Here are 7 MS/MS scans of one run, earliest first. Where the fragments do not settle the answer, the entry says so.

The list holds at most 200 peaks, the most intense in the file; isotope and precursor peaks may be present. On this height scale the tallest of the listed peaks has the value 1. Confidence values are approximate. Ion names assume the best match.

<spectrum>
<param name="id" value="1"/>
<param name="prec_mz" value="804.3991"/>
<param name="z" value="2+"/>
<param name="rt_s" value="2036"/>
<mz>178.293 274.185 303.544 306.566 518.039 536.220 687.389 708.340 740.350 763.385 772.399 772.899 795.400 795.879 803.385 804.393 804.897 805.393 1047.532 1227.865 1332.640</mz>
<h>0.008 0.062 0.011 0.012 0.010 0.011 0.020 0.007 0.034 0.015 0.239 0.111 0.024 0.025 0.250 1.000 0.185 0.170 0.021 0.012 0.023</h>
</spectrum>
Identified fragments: no ion series assigned
Shortlist: none found

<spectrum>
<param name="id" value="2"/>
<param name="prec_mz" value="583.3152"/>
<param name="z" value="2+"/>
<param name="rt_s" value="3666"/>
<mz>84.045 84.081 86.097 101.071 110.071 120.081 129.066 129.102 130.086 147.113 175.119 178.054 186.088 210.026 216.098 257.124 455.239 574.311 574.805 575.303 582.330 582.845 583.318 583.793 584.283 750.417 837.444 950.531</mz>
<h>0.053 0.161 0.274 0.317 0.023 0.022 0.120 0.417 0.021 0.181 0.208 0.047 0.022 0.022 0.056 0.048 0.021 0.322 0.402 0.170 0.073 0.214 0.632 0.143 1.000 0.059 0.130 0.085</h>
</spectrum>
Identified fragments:
84.045 → imm Q-17
84.081 → imm K-17
86.097 → imm L/I
101.071 → a1
120.081 → imm F
129.102 → y1-18
130.086 → y1-17
147.113 → y1
216.098 → b2
574.311 → prec-18^2+
574.805 → prec-17^2+
575.303 → prec-17^2+ iso1
583.318 → prec^2+
750.417 → y7
837.444 → y8
950.531 → y9
Shortlist: {"QSLSSGPFSKK": 0.90}
Mods: none
Theoretical neutral mass: 1164.6139 Da
Explained intensity: 63%
Species: Pseudomonas putida

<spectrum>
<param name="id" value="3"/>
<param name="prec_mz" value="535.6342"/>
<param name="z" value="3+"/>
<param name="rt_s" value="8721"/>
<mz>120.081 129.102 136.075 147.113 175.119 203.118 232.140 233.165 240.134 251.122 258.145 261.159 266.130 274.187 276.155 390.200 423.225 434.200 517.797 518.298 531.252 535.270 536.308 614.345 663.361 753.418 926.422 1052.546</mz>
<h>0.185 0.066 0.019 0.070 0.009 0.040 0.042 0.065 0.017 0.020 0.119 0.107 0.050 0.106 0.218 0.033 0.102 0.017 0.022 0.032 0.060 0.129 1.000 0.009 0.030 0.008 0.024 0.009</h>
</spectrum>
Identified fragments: no ion series assigned
Shortlist: unidentified

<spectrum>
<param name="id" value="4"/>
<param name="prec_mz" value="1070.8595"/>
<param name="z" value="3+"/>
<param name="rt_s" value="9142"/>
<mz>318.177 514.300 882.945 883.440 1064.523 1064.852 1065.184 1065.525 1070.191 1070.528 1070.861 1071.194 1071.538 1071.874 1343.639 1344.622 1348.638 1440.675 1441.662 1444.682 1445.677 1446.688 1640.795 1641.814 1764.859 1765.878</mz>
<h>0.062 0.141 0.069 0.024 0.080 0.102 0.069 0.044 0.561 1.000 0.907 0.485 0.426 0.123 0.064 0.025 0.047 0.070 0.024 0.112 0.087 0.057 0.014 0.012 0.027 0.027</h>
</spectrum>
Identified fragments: no ion series assigned
Shortlist: no reliable match

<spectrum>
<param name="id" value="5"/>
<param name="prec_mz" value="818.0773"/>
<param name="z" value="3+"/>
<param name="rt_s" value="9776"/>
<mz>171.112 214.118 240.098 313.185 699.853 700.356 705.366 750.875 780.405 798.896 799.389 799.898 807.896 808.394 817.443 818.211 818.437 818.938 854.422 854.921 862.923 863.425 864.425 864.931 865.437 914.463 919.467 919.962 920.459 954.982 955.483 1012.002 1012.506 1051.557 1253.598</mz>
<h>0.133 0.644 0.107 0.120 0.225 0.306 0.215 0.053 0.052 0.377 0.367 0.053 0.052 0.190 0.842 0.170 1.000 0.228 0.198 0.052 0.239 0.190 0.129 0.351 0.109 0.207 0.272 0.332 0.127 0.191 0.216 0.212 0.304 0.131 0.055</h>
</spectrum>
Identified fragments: no ion series assigned
Shortlist: no reliable match

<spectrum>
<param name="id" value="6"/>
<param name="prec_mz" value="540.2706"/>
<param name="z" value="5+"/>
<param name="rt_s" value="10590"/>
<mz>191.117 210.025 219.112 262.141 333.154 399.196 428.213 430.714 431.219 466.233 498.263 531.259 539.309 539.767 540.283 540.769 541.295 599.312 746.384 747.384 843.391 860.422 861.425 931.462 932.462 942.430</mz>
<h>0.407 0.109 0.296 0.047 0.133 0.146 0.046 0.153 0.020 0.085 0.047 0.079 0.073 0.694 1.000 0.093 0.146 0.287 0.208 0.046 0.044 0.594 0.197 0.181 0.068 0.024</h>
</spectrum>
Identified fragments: no ion series assigned
Shortlist: not identified

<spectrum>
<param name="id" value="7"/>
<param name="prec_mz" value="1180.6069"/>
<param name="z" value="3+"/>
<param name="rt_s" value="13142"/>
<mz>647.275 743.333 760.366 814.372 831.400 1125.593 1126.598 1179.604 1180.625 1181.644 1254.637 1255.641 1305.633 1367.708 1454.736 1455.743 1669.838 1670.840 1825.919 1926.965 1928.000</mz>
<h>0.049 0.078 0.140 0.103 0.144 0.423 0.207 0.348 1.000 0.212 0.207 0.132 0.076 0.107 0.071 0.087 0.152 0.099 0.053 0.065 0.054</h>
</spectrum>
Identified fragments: no ion series assigned
Shortlist: unknown

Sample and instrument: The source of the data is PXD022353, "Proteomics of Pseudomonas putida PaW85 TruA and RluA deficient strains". Source species: Pseudomonas putida KT2440. Conditions of this sample: strain: PaW85 (KT2440 isogenic); material: whole cells; genotype: truA deletion; medium: M9 glucose + casamino acids; time: mid-log phase. The protease used was trypsin. Mass spectrometer: LTQ Orbitrap XL.